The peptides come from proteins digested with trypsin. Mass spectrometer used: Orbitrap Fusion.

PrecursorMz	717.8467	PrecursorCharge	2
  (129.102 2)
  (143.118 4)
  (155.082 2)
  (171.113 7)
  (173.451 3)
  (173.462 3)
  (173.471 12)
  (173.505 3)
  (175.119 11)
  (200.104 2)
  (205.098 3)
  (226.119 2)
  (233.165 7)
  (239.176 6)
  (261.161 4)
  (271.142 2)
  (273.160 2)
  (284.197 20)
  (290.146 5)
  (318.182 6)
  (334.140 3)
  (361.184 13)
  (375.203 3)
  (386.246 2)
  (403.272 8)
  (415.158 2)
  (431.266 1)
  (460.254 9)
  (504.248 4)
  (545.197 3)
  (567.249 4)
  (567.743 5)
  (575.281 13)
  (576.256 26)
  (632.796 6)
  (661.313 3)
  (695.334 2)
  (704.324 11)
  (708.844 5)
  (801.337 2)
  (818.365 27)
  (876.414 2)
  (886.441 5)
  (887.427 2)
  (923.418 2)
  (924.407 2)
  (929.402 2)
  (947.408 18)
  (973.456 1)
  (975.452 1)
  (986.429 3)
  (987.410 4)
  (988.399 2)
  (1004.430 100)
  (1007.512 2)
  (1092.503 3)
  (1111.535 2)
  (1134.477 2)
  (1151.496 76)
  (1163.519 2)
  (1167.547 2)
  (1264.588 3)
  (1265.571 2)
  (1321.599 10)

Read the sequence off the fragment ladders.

The uncharged mass of the precursor at m/z 717.8467 (2+) is 1433.679 Da.

y ions: C-terminus first, starting mass water plus a proton (19.018):
y1 175.119: +156.101 = R
y2 290.146: +115.027 = D
y3 361.184: +71.038 = A
y4 460.254: +99.070 = V
y5 575.281: +115.027 = D
y6 704.324: +129.043 = E
y7 818.365: +114.041 = N
y8 947.408: +129.043 = E
y9 1004.430: +57.022 = G
y10 1151.496: +147.066 = F
y11 1264.588: +113.092 = L/I
y12 1321.599: +57.011 = G
Mass difference, last y ion to MH+: 113.09 = L/I

b series read N-terminus first; origin at a proton (1.007):
b2 171.113: +170.106 = a gap (could be A + V, or G + L/I, in either order)
b3 284.197: +113.084 = L/I
b4 431.266: +147.069 = F
b ion 975.452: +544.186 = a stretch that the mass alone does not identify

The peptide comes out as IGIFGENEDVADR, calculated mass 1433.679 Da. The steps do not tell L from I, so the letters chosen there are not shown by the ladders.

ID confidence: confident, 99%
Fragment matches:
a2+ 143.118
b2+ 171.113
y1+ 175.119
internal FG 205.098
internal IF-CO 233.165
internal IF 261.161
b3+ 284.197
y2+ 290.146
internal GIF 318.182
internal FGE 334.140
y3+ 361.184
internal GIFG 375.203
a4+ 403.272
b4+ 431.266
y4+ 460.254
y10-H2O++ 567.249
y10-NH3++ 567.743
y5+ 575.281
y10++ 576.256
y11++ 632.796
y12++ 661.313
y6+ 704.324
p-H2O++ 708.844
y7-NH3+ 801.337
y7+ 818.365
y8-H2O+ 929.402
y8+ 947.408
b9+ 975.452
y9-H2O+ 986.429
y9-NH3+ 987.410
y9+ 1004.430
y10-NH3+ 1134.477
y10+ 1151.496
y11+ 1264.588
y12+ 1321.599